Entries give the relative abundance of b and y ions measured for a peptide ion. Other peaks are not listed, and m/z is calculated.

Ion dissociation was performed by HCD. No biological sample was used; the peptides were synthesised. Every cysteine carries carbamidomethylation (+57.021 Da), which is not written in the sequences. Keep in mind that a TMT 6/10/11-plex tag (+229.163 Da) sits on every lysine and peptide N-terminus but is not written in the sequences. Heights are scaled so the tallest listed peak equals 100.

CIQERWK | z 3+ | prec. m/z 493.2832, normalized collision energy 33
{281.681, 8} <y2²⁺>
{359.732, 46} <y3²⁺>
{376.276, 96} <y1>
{390.201, 38} <b1>
{424.253, 8} <y4²⁺>
{458.747, 71} <b5²⁺>
{488.282, 17} <y5²⁺>
{503.285, 58} <b2>
{544.824, 21} <y6²⁺>
{551.787, 12} <b6²⁺>
{562.355, 100} <y2>
{631.344, 38} <b3>
{760.386, 29} <b4>

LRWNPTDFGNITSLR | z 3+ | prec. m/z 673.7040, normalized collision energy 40
{175.119, 66} <y1>
{188.121, 1} <y3²⁺>
{250.181, 22} <b2²⁺>
{288.203, 10} <y2>
{343.254, 19} <b1>
{375.235, 9} <y3>
{400.242, 20} <b4²⁺>
{448.769, 10} <b5²⁺>
{476.283, 27} <y4>
{499.293, 6} <b6²⁺>
{556.806, 100} <b7²⁺>
{589.367, 12} <y5>
{630.340, 9} <b8²⁺>
{658.851, 31} <b9²⁺>
{703.410, 12} <y6>
{715.873, 62} <b10²⁺>
{760.431, 40} <y7>
{799.478, 15} <b4>
{822.938, 2} <b12²⁺>
{907.500, 71} <y8>
{922.996, 5} <b14²⁺>
{997.578, 3} <b6>
{1022.527, 32} <y9>
{1112.605, 13} <b7>
{1123.574, 14} <y10>
{1220.627, 20} <y11>
{1316.695, 5} <b9>
{1334.670, 4} <y12>
{1430.738, 6} <b10>
{1520.749, 3} <y13>

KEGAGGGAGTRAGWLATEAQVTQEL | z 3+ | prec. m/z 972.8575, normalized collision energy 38
{132.102, 24} <y1>
{261.145, 5} <y2>
{294.218, 2} <b1²⁺>
{358.739, 10} <b2²⁺>
{387.250, 4} <b3²⁺>
{389.203, 7} <y3>
{422.768, 6} <b4²⁺>
{451.279, 5} <b5²⁺>
{479.790, 2} <b6²⁺>
{490.251, 6} <y4>
{508.300, 5} <b7²⁺>
{543.819, 6} <b8²⁺>
{572.330, 6} <b9²⁺>
{587.428, 18} <b1>
{622.854, 2} <b10²⁺>
{700.904, 12} <b11²⁺>
{716.471, 14} <b2>
{736.423, 4} <b12²⁺>
{764.933, 7} <b13²⁺>
{773.492, 4} <b3>
{857.973, 20} <b14²⁺>
{901.551, 6} <b5>
{914.515, 29} <b15²⁺>
{950.034, 36} <b16²⁺>
{958.572, 4} <b6>
{1000.558, 23} <b17²⁺>
{1015.594, 2} <b7>
{1065.079, 100} <b18²⁺>
{1100.597, 77} <b19²⁺>
{1143.652, 4} <b9>
{1164.627, 99} <b20²⁺>
{1214.161, 12} <b21²⁺>
{1264.685, 5} <b22²⁺>
{1328.714, 2} <b23²⁺>